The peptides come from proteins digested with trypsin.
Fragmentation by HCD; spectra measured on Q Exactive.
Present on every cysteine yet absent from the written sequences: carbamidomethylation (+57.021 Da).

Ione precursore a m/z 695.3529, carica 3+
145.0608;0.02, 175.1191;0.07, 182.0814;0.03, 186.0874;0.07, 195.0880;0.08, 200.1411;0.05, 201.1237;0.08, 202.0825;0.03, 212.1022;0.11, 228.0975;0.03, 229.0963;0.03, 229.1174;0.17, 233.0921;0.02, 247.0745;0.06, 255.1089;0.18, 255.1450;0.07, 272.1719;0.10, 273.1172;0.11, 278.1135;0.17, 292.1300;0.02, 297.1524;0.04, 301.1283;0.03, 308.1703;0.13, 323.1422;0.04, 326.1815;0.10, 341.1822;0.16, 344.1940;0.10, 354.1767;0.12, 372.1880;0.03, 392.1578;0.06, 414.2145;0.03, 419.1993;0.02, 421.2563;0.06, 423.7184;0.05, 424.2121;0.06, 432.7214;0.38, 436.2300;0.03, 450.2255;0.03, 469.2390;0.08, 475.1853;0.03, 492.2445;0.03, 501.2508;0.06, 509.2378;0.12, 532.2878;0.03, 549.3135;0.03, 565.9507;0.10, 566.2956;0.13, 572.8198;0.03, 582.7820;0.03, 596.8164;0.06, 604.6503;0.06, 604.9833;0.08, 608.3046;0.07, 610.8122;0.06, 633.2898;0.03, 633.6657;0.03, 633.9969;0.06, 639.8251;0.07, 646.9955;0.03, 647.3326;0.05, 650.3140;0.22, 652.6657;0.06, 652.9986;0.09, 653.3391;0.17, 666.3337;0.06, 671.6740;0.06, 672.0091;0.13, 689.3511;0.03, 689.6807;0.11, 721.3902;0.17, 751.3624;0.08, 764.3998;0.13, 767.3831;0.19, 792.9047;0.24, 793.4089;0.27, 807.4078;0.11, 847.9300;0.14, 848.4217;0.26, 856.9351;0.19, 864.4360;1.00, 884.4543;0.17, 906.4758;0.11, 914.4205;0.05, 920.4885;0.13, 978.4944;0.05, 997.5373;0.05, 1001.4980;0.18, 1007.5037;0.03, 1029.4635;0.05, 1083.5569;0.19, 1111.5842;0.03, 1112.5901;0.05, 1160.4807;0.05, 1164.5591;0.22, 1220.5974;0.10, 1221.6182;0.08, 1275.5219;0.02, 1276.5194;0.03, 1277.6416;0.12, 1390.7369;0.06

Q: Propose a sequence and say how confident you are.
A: AGGSVQGHLIYHPNSFFPR
P(correct): 99%
Other contenders: -

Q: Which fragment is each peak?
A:
  145.0608 int(GS)
  175.1191 y1
  186.0874 b3
  195.0880 int(GH)
  202.0825 int(NS)
  212.1022 int(PN)
  255.1089 b4-H2O
  255.1450 y2-NH3
  272.1719 y2
  273.1172 b4
  301.1283 int(YH)
  308.1703 int(GHL)
  344.1940 a5
  354.1767 b5-H2O
  372.1880 b5
  414.2145 int(IYH)
  421.2563 int(GHLI)
  423.7184 y7-H2O²⁺
  424.2121 y7-NH3²⁺
  432.7214 y7²⁺
  436.2300 int(QGHL)
  492.2445 y8-H2O²⁺
  501.2508 y8²⁺
  582.7820 y9²⁺
  610.8122 b12²⁺
  652.6657 y17³⁺
  652.9986 y17³⁺+i
  653.3391 y5
  671.6740 y18³⁺
  672.0091 y18³⁺+i
  689.3511 precursor-H2O³⁺
  689.6807 precursor-NH3³⁺
  751.3624 b15-NH3²⁺
  764.3998 y12²⁺
  767.3831 y6
  792.9047 y13²⁺
  793.4089 y13²⁺+i
  807.4078 b9
  847.9300 y14-H2O²⁺
  848.4217 y14-NH3²⁺
  856.9351 y14²⁺
  864.4360 y7
  906.4758 y15²⁺
  920.4885 b10
  978.4944 y17²⁺
  1001.4980 y8
  1083.5569 b11
  1164.5591 y9
  1277.6416 y10
  1390.7369 y11